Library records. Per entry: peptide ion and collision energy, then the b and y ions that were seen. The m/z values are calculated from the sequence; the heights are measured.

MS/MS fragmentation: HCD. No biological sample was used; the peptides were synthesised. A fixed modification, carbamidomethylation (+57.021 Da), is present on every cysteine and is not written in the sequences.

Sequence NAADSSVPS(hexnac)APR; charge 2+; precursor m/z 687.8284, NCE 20
x=257.124 y=13 b3
x=272.172 y=4 y2
x=343.209 y=2 y3
x=372.151 y=13 b4
x=459.183 y=10 b5
x=546.215 y=7 b6
x=595.288 y=3 y10^2
x=645.284 y=32 b7
x=730.373 y=100 y5
x=829.441 y=12 y6
x=916.473 y=11 y7
x=1003.505 y=12 y8
x=1118.532 y=18 y9
x=1189.570 y=9 y10

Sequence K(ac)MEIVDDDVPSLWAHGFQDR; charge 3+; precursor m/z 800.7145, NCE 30
x=175.119 y=16 y1
x=290.146 y=2 y2
x=302.153 y=67 b2
x=380.180 y=6 y6^2
x=415.699 y=2 y7^2
x=418.204 y=3 y3
x=431.196 y=86 b3
x=544.280 y=20 b4
x=565.273 y=9 y4
x=608.797 y=3 y10^2
x=622.294 y=32 y5
x=643.348 y=7 b5
x=657.323 y=100 y11^2
x=706.857 y=26 y12^2
x=759.353 y=37 y6
x=764.371 y=9 y13^2
x=821.884 y=15 y14^2
x=830.390 y=31 y7
x=879.398 y=42 y15^2
x=928.932 y=59 y16^2
x=985.474 y=24 y17^2
x=988.429 y=6 b8
x=1016.470 y=31 y8
x=1049.995 y=37 y18^2
x=1087.498 y=6 b9
x=1115.515 y=12 y19^2
x=1129.554 y=9 y9
x=1216.586 y=9 y10
x=1313.639 y=87 y11
x=1412.707 y=3 y12

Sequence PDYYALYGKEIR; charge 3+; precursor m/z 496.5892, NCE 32
x=175.119 y=14 y1
x=213.087 y=36 b2
x=273.174 y=4 y4^2
x=288.203 y=36 y2
x=301.685 y=9 y5^2
x=376.150 y=21 b3
x=383.216 y=27 y6^2
x=417.246 y=22 y3
x=439.758 y=13 y7^2
x=475.277 y=20 y8^2
x=539.214 y=12 b4
x=545.341 y=14 y4
x=556.809 y=26 y9^2
x=602.362 y=100 y5
x=610.251 y=27 b5
x=638.340 y=19 y10^2
x=695.854 y=28 y11^2
x=723.335 y=9 b6
x=765.425 y=85 y6
x=878.509 y=33 y7
x=949.547 y=35 y8
x=1112.610 y=11 y9

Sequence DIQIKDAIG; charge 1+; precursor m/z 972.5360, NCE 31
x=229.118 y=24 b2
x=357.177 y=100 b3
x=470.261 y=27 b4
x=503.282 y=31 y5
x=616.366 y=11 y6
x=713.383 y=33 b6
x=784.420 y=32 b7
x=897.504 y=12 b8